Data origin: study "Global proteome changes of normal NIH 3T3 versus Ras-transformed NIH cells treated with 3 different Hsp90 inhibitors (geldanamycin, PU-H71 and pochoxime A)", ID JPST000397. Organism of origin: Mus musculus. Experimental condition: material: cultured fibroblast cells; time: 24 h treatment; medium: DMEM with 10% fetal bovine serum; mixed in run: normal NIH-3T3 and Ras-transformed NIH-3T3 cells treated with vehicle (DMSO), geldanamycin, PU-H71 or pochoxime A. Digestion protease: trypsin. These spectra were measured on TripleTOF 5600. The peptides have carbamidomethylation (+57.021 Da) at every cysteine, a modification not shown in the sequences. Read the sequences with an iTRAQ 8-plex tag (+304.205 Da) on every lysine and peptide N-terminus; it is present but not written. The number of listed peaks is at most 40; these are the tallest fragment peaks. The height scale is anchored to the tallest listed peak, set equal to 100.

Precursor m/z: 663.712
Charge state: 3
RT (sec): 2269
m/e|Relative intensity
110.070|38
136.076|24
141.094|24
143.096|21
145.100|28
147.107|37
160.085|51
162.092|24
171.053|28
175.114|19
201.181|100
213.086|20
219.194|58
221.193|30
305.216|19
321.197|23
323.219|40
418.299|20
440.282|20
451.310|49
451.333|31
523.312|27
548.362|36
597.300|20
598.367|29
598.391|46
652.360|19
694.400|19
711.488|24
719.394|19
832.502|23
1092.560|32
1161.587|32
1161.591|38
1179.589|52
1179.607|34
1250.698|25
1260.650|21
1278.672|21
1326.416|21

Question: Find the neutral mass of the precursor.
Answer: 1988.114 Da, which is the difference m/z − 1.00728 multiplied by 3.

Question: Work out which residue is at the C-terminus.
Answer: Lysine (K).

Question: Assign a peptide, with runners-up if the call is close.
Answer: REEIMESVLFK [99%]

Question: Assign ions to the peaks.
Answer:
* 451.310 = y1
* 598.391 = y2
* 719.394 = b3
* 1092.560 = b6
* 1179.589 = b7
* 1278.672 = b8
* 440.282 = y5-H2O²⁺
* 1161.587 = b7-H2O
* 1260.650 = b8-H2O

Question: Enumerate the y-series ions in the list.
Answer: y1 and y2.

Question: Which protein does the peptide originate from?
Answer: Ataxin-2 (Atxn2, O70305), residues 291 to 301.